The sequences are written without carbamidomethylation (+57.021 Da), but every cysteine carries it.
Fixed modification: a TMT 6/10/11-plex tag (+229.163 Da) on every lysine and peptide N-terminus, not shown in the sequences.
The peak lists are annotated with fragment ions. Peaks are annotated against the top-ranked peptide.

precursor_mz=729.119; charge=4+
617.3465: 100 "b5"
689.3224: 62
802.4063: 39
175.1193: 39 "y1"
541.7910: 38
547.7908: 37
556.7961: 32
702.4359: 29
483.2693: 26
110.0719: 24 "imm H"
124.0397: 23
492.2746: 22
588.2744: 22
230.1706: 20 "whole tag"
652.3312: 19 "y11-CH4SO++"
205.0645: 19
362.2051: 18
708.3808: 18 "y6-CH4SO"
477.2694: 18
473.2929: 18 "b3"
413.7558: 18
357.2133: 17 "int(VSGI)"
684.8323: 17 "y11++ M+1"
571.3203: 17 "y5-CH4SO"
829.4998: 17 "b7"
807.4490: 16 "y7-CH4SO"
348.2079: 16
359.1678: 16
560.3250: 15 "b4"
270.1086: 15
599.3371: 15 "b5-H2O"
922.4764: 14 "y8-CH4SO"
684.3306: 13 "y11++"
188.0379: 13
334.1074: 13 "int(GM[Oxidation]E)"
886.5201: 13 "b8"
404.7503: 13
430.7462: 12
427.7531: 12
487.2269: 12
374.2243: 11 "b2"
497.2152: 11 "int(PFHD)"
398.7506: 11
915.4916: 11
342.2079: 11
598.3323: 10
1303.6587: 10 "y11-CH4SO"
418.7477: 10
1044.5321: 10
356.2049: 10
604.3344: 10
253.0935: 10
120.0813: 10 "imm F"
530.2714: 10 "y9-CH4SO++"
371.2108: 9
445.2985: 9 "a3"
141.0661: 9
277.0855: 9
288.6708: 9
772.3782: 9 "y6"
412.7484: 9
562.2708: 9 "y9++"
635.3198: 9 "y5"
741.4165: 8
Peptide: SGVSGIVGM[Oxidation]EVDGLPFHDVHAEM[Oxidation]IR - 0.90
Elemental formula: C123[13C]4H202N33[15N]O40S2 | Calculated monoisotopic mass: 2912.4364 Da | Protein match: D-glutamate cyclase, mitochondrial (Dglucy, Q8BH86) | Order taken from the database: S1-G2, I6-V7, M9-L14, P15-F16, H17-V19, A21-I24

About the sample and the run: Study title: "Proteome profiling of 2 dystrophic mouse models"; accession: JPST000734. The sample under study is from Mus musculus. Conditions of this sample: strain: C57BL/6 background; material: tibialis anterior muscle; health: mixed: healthy and Duchenne muscular dystrophy models; time: 80 weeks of age; multiplexed genotypes: wild type, mdx, mdx52 (3 mice each); fraction: IEF fraction 62. The proteins were cleaved with trypsin. The instrument was Q Exactive, and the fragmentation method was HCD.